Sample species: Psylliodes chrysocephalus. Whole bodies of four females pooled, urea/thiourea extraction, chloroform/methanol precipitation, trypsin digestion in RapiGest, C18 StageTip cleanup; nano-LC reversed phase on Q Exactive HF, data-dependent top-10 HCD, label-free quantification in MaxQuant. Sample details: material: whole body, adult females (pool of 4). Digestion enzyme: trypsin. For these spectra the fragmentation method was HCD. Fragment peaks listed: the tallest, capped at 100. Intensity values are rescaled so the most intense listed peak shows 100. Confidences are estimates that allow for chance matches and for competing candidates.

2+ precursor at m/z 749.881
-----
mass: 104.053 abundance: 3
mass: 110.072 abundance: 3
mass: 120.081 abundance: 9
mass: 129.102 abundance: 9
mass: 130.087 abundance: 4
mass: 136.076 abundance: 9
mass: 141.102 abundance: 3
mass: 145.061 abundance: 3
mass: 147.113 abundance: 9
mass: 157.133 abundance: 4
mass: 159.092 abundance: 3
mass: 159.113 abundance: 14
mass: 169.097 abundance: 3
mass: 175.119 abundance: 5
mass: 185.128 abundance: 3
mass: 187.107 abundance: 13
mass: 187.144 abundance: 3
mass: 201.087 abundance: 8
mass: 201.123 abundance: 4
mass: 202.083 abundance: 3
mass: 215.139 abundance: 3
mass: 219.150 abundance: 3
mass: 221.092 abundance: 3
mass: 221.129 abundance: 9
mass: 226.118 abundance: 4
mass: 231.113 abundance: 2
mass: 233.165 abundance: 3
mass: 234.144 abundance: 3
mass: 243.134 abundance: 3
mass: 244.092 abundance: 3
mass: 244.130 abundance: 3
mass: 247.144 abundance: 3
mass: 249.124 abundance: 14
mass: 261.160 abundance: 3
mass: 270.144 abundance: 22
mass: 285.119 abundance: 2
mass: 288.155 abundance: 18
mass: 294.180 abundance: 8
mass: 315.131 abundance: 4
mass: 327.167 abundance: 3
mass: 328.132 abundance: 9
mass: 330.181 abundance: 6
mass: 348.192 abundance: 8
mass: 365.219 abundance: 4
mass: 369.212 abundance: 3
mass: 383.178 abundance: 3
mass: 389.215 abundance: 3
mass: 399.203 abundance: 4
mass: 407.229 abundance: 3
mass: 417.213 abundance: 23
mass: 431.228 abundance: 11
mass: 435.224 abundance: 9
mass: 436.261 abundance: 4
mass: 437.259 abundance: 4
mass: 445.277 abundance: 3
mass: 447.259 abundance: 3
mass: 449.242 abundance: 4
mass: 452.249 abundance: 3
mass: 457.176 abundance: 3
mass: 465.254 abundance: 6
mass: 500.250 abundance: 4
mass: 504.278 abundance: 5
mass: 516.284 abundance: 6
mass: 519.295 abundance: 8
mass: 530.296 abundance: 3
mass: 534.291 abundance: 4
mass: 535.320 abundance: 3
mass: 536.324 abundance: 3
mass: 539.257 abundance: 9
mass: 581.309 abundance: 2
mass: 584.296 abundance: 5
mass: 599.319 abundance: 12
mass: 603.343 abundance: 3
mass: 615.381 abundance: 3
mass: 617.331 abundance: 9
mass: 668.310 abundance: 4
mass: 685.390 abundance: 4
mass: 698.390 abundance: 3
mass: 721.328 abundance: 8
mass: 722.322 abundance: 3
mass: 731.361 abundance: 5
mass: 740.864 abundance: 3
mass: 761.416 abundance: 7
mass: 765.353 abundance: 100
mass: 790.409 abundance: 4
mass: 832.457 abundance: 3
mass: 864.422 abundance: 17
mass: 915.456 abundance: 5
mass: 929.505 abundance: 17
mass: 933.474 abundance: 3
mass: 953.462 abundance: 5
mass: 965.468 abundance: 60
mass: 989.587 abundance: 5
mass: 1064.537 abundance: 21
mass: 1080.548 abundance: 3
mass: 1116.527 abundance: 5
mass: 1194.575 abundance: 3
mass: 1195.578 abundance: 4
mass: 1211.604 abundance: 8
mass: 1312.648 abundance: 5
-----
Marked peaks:
y1 +R 175.119
y5 539.257
y7 +PE 765.353
y7^2 383.178
y8 +V 864.422
y9 +T 965.468
y10 +V 1064.537
y11 +F 1211.604
y12 +T 1312.648
b2 +SV 187.107
b3 +T 288.155
b4 +F 435.224
b5 +V 534.291
y11-17 1194.575
b2-18 169.097
b3-18 270.144
b4-18 417.213
b5-18 516.284
b6-18 617.331
a2 159.113
a4 407.229
internal-SG 145.061
internal-VT 201.123
internal-FV-28 219.150
internal-GY 221.092
internal-TF-28 221.129
internal-TF-18 231.113
internal-FV 247.144
internal-TF 249.124
internal-VTF-18 330.181
internal-VTF 348.192
internal-VTFV 447.259
internal-TFVT 449.242
Imm-F 120.081
Imm-Y 136.076
y11-17 M+1 1195.578
Call: SVTFVTVPEGYSGR
Confidence: 99%
PTMs: none; Formula: C67H103N17O22; Calculated monoisotopic mass: 1497.7464 Da; Explained intensity: 60%; From protein: 1,4-alpha-glucan branching enzyme (PSYICH_LOCUS12677, A0A9P0GJT3)